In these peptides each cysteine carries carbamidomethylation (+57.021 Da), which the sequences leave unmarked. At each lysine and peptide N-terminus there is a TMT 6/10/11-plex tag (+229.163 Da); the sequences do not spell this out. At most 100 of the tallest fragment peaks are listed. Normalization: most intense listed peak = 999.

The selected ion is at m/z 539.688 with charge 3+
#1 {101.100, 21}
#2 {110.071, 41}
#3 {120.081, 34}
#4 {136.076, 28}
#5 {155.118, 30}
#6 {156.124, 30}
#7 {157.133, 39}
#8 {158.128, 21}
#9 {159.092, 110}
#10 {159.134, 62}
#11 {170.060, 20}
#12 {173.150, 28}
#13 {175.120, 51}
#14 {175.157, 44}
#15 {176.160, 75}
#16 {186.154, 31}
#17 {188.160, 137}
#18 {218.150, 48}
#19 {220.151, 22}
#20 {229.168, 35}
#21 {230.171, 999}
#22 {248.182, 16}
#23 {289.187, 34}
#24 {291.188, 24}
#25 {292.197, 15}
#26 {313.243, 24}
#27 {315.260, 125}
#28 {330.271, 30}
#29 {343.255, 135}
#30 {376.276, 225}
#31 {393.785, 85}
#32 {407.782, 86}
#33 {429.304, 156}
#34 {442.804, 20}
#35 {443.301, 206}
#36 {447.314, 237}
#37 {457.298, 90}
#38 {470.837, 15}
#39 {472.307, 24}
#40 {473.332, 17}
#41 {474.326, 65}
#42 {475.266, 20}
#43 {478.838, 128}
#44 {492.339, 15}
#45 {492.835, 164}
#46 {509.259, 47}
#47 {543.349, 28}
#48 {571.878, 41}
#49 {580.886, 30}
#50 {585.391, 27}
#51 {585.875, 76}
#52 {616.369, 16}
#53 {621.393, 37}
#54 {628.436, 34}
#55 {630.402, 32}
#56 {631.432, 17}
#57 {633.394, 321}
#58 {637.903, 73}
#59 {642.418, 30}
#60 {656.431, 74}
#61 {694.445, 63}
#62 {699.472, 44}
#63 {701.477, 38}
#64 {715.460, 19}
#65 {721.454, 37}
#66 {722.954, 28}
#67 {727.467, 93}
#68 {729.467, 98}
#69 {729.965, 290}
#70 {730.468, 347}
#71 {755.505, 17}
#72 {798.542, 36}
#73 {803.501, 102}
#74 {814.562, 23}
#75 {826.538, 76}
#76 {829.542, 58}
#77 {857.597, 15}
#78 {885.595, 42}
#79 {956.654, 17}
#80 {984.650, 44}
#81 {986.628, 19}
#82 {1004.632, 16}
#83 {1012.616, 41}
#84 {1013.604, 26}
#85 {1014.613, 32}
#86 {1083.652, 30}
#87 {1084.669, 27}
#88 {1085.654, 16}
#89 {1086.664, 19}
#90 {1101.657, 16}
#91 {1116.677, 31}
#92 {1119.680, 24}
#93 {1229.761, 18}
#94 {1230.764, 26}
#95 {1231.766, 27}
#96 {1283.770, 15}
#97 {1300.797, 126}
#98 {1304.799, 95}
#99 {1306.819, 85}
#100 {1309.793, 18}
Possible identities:
1. LNKAVWAK	secure, 99%
Modifications: only the fixed ones; Molecular formula: C68[13C]12H132N15[15N]3O16; Monoisotopic mass: 1616.0382 Da; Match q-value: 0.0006; Source protein: Large ribosomal subunit protein eL31 (Rpl31, P62900); Protein positions: 68-75; Taxon: Mus musculus; Neutral mass: 1616.042 Da; Order taken from the database: none
Fragment matches:
imm. W	159.092
tag ion	230.171
a1	315.260
b1	343.255
y1	376.276
b3^2	407.782
a2	429.304
b4^2	443.301
y2	447.314
b2	457.298
b5^2	492.835
int NKA	543.349
y6^2	580.886
b6^2	585.875
y3-17	616.369
b7^2	621.393
y3	633.394
y7^2	637.903
int NKAV	642.418
y5	803.501
b3	814.562
a4	857.597
b4	885.595

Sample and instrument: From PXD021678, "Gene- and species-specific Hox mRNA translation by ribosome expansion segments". The material is from Mus musculus. Enzymatic digestion was performed using trypsin. Note that the data were acquired on LTQ Orbitrap Elite with HCD fragmentation.